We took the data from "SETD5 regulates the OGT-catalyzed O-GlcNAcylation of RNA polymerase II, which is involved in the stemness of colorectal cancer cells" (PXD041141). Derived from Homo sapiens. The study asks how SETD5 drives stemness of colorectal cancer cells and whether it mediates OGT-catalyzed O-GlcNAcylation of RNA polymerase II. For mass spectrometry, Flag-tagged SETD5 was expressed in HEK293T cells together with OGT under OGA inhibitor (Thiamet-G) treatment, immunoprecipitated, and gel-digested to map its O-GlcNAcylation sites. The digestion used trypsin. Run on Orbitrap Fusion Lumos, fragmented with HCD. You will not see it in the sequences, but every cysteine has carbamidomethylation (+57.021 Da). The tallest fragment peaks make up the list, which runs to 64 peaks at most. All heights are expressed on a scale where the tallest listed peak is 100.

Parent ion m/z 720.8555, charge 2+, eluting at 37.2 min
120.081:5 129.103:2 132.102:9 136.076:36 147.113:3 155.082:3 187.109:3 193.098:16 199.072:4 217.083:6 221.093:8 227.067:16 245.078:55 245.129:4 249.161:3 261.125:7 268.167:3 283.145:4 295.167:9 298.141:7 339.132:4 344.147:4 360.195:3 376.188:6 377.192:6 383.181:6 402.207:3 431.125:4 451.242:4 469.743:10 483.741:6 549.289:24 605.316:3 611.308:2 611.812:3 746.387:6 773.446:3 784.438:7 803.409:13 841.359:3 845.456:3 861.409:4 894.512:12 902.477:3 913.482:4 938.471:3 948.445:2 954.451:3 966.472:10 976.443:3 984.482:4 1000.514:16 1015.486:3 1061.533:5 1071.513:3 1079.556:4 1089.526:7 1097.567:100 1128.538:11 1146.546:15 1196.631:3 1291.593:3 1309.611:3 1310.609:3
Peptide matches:
1) EDVPSERYLGYL	0.99
Modified residues: none | Calculated mass: 1439.6933 Da | Matched intensity: 69% | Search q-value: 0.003 | Protein match: Alpha-S1-casein (CSN1S1, P02662) | Protein positions: 99-110 | Taxon: Bos taurus | Neutral mass: 1439.696 Da | Cleavage: one end was not made by the enzyme
Matched peaks: 1097.567 [y9], 245.078 [b2], 136.076 [immonium Y], 549.289 [y9++], 227.067 [b2-H2O], 1000.514 [y8], 193.098 [GY-CO internal], 1146.546 [b10], 1128.538 [b10-H2O], 132.102 [y1], 295.167 [y2], 221.093 [GY internal], 1089.526 [b9], 784.438 [y6], 217.083 [a2], 746.387 [PSERYL internal], 1061.533 [a9], 344.147 [b3], 1079.556 [y9-H2O], 913.482 [y7], 1071.513 [b9-H2O], 1196.631 [y10], 1291.593 [b11-H2O], 1310.609 [b11 M+1], 1309.611 [b11], 976.443 [b8], 948.445 [a8]